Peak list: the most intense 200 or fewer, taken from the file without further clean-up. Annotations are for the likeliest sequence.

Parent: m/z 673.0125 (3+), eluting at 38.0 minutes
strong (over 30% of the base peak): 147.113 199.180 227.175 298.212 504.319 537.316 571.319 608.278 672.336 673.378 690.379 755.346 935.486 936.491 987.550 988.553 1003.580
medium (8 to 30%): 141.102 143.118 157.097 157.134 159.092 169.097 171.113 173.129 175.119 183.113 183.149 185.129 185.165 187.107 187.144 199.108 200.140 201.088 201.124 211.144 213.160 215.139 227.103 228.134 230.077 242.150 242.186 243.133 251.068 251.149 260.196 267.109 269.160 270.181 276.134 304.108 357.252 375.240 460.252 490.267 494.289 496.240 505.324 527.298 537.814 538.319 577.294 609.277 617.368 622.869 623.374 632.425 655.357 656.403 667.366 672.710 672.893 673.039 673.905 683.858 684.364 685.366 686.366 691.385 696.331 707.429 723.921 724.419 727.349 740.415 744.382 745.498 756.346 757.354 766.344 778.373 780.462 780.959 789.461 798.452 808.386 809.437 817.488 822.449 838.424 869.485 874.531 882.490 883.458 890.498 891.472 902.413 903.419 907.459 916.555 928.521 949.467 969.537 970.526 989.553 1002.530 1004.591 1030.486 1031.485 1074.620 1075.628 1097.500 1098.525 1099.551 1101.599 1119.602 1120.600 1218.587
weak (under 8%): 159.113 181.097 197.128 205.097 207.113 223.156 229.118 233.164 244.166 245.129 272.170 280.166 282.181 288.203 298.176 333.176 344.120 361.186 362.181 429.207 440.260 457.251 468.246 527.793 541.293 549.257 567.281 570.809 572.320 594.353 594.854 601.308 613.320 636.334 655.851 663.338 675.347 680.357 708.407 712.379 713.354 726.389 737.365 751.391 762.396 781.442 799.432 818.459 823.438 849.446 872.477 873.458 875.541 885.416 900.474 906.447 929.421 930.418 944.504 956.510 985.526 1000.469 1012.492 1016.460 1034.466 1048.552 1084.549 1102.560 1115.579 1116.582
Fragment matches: 175.119 y1 +R, 375.240 y3 +VT, 490.267 y4 +D, 577.294 y5 +S, 690.379 y6 +L, 789.461 y7 +V, 890.498 y8 +T, 987.550 y9 +P, 762.396 y13^2, 267.109 b2 +HE, 608.278 b6, 755.346 b7 +F, 902.413 b8 +F, 1030.486 b9 +Q, 872.477 y8-H2O, 873.458 y8-NH3, 969.537 y9-H2O, 970.526 y9-NH3, 362.181 b3-H2O, 727.349 a7, 228.134 internal LGG, 280.166 internal PTV-H2O, 298.176 internal PTV, 613.320 internal PTVLSD, 609.277 b6+i, 691.385 y6+i, 756.346 b7+i, 757.354 b7+2i, 903.419 b8+i, 988.553 y9+i, 989.553 y9+2i, 1031.485 b9+i
Proposed sequence: HELGGNFFQPTVLSDVTR
Probability correct: 99%
Mass error: +4.5 ppm; Matched intensity: 22%; Cleavages seen: 13 of 17; Precursor neutral mass: 2016.016 Da; Residues the ladder does not order: H1-E2, L3-G5, V16-T17

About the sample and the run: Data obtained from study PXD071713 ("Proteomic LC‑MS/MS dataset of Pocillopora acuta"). The sample was prepared from Pocillopora acuta. Digestion: trypsin. Mass spectrometer Q Exactive HF, fragmentation HCD.